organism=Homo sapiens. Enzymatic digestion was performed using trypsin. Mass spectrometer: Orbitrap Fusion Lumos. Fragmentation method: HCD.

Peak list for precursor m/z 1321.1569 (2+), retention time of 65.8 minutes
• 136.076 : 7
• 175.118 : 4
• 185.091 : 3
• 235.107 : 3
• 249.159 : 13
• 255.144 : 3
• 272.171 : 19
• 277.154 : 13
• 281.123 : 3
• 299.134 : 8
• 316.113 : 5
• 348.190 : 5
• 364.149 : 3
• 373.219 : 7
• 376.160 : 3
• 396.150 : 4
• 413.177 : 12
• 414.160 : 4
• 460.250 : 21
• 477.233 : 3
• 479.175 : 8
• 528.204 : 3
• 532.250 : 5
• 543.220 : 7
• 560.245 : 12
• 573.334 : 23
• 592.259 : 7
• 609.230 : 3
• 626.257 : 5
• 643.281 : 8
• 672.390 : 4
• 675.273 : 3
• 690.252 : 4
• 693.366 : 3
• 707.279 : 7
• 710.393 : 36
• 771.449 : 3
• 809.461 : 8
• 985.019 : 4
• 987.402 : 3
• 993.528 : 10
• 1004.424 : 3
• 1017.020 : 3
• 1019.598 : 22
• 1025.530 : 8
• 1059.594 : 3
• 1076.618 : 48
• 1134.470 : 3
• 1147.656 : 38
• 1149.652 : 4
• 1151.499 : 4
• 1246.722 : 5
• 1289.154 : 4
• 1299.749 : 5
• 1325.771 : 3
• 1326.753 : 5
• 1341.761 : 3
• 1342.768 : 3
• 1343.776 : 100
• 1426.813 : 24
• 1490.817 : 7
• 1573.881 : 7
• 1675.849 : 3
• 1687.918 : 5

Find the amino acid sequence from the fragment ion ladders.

Precursor m/z 1321.1569, charge 2+, neutral mass 2640.299 Da.

Starting from water plus a proton (19.018), the y series reads from the C-terminus:
y1 175.118: +156.100 = R
y2 272.171: +97.053 = P
y3 373.219: +101.048 = T
y4 460.250: +87.031 = S
y5 573.334: +113.084 = L/I
y6 710.393: +137.059 = H
y7 809.461: +99.068 = V
y9 1019.598: +210.137 = possibly L/I + P (order not shown)
y10 1076.618: +57.020 = G
y11 1147.656: +71.038 = A
y12 1246.722: +99.066 = V
y13 1343.776: +97.054 = P
y14 1490.817: +147.041 = M(+15.99)
Gap between the last y ion and the whole peptide (MH+): 1150.49 = an unread stretch

Stepping through the b ions from the N-terminus, beginning from a proton (1.007):
b2 277.154: +276.147 = possibly L/I + Y (order not shown)
b3 348.190: +71.036 = A
b4 477.233: +129.043 = E
b5 592.259: +115.026 = D
b? 1004.424: +412.165 = an unread stretch
b? 1151.499: +147.075 = F

Reading, N- to C-terminus: <gap 276.147>AED<gap 412.165>FM[Oxidation]PVAG<gap 210.137>VHLSTPR (unresolved stretches are given as masses). L is written for L/I.

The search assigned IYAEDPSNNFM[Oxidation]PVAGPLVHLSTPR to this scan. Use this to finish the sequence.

276.147 = IY (calculated 276.147)
412.165 = PSNN (calculated 412.171)
210.137 = PL (calculated 210.137)
Its calculated mass is 2640.301 Da, and the precursor gives 2640.299.

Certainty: 0.99
Explained peaks: 175.118 = y1, 272.171 = y2, 373.219 = y3, 460.250 = y4, 573.334 = y5, 710.393 = y6, 809.461 = y7, 1019.598 = y9, 1076.618 = y10, 1147.656 = y11, 1246.722 = y12, 1343.776 = y13, 672.390 = y13^2+, 1490.817 = y14, 1025.530 = y19^2+, 277.154 = b2, 348.190 = b3, 477.233 = b4, 592.259 = b5, 1004.424 = b9, 1151.499 = b10, 255.144 = y2-17, 693.366 = y6-17, 1059.594 = y10-17, 1325.771 = y13-18, 1326.753 = y13-17, 1426.813 = y14-64, 1573.881 = y15-64, 1687.918 = y16-64, 993.528 = y19-64^2+, 1017.020 = y19-17^2+, 987.402 = b9-17, 1134.470 = b10-17, 249.159 = a2, 1289.154 = parent-64^2+, 185.091 = internal-PS, 235.107 = internal-YA, 281.123 = internal-PSN-18, 299.134 = internal-PSN, 316.113 = internal-AED, 364.149 = internal-YAE, 376.160 = internal-NNF, 413.177 = internal-PSNN, 414.160 = internal-DPSN, 479.175 = internal-YAED, 560.245 = internal-PSNNF, 707.279 = internal-PSNNFM[Oxidation], 136.076 = Y immonium